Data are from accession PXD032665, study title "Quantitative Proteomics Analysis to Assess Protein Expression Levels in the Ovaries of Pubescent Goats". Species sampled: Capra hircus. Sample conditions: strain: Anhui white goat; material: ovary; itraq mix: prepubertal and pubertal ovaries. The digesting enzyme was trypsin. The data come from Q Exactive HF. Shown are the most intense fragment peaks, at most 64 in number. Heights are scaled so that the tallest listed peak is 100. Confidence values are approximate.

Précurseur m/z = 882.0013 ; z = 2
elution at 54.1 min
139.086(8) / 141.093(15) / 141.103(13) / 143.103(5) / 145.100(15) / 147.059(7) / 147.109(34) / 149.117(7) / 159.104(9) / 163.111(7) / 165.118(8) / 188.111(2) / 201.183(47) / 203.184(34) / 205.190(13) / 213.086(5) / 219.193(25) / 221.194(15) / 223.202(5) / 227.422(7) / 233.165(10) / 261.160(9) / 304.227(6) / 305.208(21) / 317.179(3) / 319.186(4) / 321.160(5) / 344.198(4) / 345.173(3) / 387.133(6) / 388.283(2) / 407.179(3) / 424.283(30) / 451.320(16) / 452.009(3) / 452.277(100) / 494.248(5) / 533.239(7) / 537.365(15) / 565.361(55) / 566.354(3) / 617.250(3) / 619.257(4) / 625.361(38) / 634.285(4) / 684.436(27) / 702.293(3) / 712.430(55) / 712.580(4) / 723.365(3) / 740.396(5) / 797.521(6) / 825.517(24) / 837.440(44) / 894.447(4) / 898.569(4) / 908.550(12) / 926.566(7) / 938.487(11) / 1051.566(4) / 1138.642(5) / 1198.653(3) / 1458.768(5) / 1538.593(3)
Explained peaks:
PD internal	213.086
LF-CO internal	233.165
LF internal	261.160
PDC[+71.0371] internal	387.133
a1	424.283
y1	451.320
b1	452.277
a2	537.365
b2	565.361
y2	625.361
a3	684.436
b3	712.430
y3-NH3	723.365
y3	740.396
a4	797.521
b4	825.517
y4	837.440
a5	898.569
b5-H2O	908.550
b5	926.566
y5	938.487
y6	1051.566
b7	1138.642
y7	1198.653
Interpretation: [+304.2054]-FLFLTPDC[+71.0371]K[+304.2054] (confidence 0.90)
Mods: an iTRAQ 8-plex tag on the N-terminus, propionamide on C8 and an iTRAQ 8-plex tag on K9
Elemental formula: C69[13C]14H131N17[15N]2O20S
Share of listed intensity explained: 57%
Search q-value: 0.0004
Precursor neutral mass: 1761.988 Da
Residues whose order the peaks leave open: none